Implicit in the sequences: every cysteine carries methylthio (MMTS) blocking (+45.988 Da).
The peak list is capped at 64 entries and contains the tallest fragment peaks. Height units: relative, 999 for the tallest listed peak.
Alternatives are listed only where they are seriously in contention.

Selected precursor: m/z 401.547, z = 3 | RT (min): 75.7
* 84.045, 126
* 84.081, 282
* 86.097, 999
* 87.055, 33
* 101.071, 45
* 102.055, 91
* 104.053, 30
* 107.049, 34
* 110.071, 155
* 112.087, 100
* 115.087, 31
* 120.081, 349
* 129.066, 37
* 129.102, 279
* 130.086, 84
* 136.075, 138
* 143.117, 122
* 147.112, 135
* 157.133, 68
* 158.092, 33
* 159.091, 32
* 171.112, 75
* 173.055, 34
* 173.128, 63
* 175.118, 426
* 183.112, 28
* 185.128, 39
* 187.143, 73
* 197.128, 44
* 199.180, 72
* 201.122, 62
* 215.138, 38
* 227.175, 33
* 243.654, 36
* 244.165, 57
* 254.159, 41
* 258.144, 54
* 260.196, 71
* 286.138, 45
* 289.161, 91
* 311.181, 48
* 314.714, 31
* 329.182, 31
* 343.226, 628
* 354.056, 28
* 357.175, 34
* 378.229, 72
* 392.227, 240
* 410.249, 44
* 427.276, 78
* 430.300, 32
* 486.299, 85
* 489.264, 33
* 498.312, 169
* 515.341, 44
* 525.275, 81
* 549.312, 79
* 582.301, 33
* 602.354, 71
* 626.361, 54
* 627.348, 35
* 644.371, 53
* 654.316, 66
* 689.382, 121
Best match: RPGVDEFLNR [very strong, 99%]
PTMs: none; Formula: C52H83N17O16; Monoisotopic mass: 1201.6204 Da; Bonds covered: 7 of 9; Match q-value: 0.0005; Protein: Probable phosphatase PSR2 (PSR2, Q07949); Organism: Saccharomyces cerevisiae; Neutral mass: 1201.619 Da; Order taken from the database: R1-P2, F7-L8
Fragment matches:
175.118	y_1
289.161	y_2
549.312	y_4
254.159	b_2
311.181	b_3
410.249	b_4
525.275	b_5
654.316	b_6
158.092	y_1-NH3
84.045	imm E-H2O
86.097	imm L/I
87.055	imm N
102.055	imm E
112.087	imm R-NH3
120.081	imm F

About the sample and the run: Taxon: Saccharomyces cerevisiae. Conditions of this sample: material: whole cell lysate, affinity pulldown eluate; medium: YPD; time: mid-exponential phase. Protein digestion was performed with trypsin. Instrument | Q Exactive.